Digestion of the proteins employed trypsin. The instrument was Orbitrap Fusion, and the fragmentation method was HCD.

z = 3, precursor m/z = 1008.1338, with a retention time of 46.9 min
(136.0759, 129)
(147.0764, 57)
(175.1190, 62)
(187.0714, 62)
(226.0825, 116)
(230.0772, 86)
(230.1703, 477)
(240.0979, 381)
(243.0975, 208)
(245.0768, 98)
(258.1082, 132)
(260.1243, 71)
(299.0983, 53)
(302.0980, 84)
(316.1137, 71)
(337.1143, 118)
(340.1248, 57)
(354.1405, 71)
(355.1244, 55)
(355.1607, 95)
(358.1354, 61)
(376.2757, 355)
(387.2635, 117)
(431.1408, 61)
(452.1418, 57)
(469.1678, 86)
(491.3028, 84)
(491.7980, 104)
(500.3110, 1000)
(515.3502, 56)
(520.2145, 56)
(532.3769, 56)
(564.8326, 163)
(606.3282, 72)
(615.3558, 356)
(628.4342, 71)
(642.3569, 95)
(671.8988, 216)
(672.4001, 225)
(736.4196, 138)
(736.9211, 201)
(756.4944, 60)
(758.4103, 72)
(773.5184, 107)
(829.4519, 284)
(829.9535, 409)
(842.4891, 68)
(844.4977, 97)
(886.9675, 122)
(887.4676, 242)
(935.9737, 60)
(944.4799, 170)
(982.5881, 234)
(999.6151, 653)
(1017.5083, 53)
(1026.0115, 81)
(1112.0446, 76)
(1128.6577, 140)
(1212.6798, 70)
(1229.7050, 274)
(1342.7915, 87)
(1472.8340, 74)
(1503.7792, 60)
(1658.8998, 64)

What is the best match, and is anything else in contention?
* (+42.01)-AEQNDSNGNYDDGEEITEPEQLRK(+229.16) - almost certain, 99%

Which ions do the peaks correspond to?
136.0759 → imm. Y
187.0714 → internal GE
230.0772 → internal ND
230.1703 → whole tag
240.0979 → internal EQ-H2O
243.0975 → b2
258.1082 → internal EQ
302.0980 → internal DGE
316.1137 → internal GEE
355.1607 → internal PEQ
358.1354 → internal QND
376.2757 → y1
387.2635 → y4²⁺
431.1408 → internal DGEE
491.3028 → y6-H2O²⁺
491.7980 → y6-NH3²⁺
500.3110 → y6²⁺
515.3502 → y2-NH3
532.3769 → y2
564.8326 → y7²⁺
615.3558 → y8²⁺
628.4342 → y3-NH3
671.8988 → y9²⁺
672.4001 → y9²⁺ iso1
736.4196 → y10²⁺
736.9211 → y10²⁺ iso1
756.4944 → y4-NH3
773.5184 → y4
829.4519 → y12²⁺
829.9535 → y12²⁺ iso1
886.9675 → y13²⁺
887.4676 → y13²⁺ iso1
935.9737 → y14-NH3²⁺
944.4799 → y14²⁺
982.5881 → y6-NH3
999.6151 → y6
1026.0115 → y15²⁺
1128.6577 → y7
1212.6798 → y8-NH3
1229.7050 → y8
1342.7915 → y9

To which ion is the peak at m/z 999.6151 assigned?
Assignment for m/z 999.6151: y6, i.e. the last 6 residues (PEQLRK), charge 1+.

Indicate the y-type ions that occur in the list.
y1, y2, y4, y6, y7, y8, y9, y10, y12, y13, y14 and y15.

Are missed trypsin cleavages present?
1, C-terminal to R23.

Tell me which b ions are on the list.
b2.